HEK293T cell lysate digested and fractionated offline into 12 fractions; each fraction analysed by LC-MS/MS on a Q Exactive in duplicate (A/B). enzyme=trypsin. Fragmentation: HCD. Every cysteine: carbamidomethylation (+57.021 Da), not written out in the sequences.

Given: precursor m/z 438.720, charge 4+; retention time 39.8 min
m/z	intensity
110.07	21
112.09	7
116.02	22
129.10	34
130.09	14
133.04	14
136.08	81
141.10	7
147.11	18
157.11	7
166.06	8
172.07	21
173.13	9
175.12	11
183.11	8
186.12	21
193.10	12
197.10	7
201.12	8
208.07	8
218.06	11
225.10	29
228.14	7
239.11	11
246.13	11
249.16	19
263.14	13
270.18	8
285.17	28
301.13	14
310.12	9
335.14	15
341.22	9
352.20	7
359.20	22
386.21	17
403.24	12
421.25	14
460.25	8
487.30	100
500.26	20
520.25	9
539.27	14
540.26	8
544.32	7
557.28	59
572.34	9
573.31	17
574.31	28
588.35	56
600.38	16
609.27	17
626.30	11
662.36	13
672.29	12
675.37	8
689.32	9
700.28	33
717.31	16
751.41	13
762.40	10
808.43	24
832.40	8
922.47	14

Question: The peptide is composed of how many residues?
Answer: 15 residues in total.

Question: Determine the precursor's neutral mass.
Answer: 1750.851 Da; that is (m/z − 1.00728) times 4.

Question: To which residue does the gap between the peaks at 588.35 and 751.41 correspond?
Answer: Spacing 163.06 -> tyrosine (Y), residue mass 163.06.

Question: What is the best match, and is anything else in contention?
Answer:
1. RQTNGCLNGYTPSRK - high

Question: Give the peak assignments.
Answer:
112.09	R-NH3 immonium
129.10	y(1)-H2O
130.09	y(1)-NH3
133.04	C(cam) immonium
136.08	Y immonium
147.11	y(1)
172.07	int(NG)
218.06	int(GC)
228.14	int(LN)
285.17	b(2)
335.14	int(NGY)
386.21	b(3)
487.30	y(4)
500.26	b(4)
539.27	b(5)-H2O
557.28	b(5)
588.35	y(5)
700.28	b(6)-NH3
717.31	b(6)
751.41	y(6)
808.43	y(7)
922.47	y(8)

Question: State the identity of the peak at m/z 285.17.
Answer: For m/z 285.17, the assignment is b(2): the first 2 residues (RQ), charge 1+.

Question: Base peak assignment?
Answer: The peak at m/z 487.30 comes from y(4), that is, the last 4 residues (PSRK), charge 1+.